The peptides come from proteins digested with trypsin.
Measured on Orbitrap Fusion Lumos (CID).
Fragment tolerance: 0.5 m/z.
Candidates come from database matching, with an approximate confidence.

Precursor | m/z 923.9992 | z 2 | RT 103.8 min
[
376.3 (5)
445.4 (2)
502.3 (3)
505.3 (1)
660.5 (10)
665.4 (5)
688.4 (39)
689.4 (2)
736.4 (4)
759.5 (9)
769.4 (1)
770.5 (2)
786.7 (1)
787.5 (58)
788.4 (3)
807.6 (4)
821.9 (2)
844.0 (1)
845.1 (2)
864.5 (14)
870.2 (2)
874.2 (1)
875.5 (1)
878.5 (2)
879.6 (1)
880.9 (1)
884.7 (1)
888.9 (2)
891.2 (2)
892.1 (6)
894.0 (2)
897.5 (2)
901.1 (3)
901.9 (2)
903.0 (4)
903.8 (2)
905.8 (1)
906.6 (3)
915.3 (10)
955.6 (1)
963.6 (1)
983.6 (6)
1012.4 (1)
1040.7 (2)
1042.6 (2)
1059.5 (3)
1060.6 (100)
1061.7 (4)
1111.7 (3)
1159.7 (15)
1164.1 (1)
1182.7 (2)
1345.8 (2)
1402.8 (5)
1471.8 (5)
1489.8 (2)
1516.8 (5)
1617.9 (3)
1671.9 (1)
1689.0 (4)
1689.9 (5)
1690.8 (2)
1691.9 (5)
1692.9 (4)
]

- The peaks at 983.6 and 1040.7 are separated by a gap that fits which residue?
  The two peaks differ by 57.1; this matches glycine (G), residue mass 57.0.

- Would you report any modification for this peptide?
  Yes. To be listed: a TMT 6/10/11-plex tag on the N-terminus, carbamidomethylation on C11 and a TMT 6/10/11-plex tag on K13.

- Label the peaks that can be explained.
  y1 +K[TMT6plex] at 376.3; y2 +E at 505.3; y3 +C[Carbamidomethyl] at 665.4; y4 +A at 736.4; y5 +A at 807.6; y6 +G at 864.5; y8 +PV at 1060.6; y9 +V at 1159.7; y10 +W at 1345.8; y11 +G at 1402.8; y12 +N at 1516.8; b2 +[TMT6plex]-TN at 445.4; b3 +G at 502.3; b4 +W at 688.4; b5 +V at 787.5; b7 +PV at 983.6; b8 +G at 1040.7; b9 +A at 1111.7; b10 +A at 1182.7; b12 +C[Carbamidomethyl]E at 1471.8; y8-H2O at 1042.6; b5-NH3 at 770.5; a4 at 660.5; a5 at 759.5; parent-H2O^2 at 915.3; b4 13C at 689.4; b5 13C at 788.4; y8 13C at 1061.7

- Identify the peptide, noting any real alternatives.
  [TMT6plex]-TNGWVPVGAAC[Carbamidomethyl]EK[TMT6plex] (prob. 0.99)

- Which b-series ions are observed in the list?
  b2, b3, b4, b5, b7, b8, b9, b10 and b12.

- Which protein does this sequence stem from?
  Bromo adjacent homology domain-containing 1 protein (BAHD1, Q8TBE0), residues 588 to 600.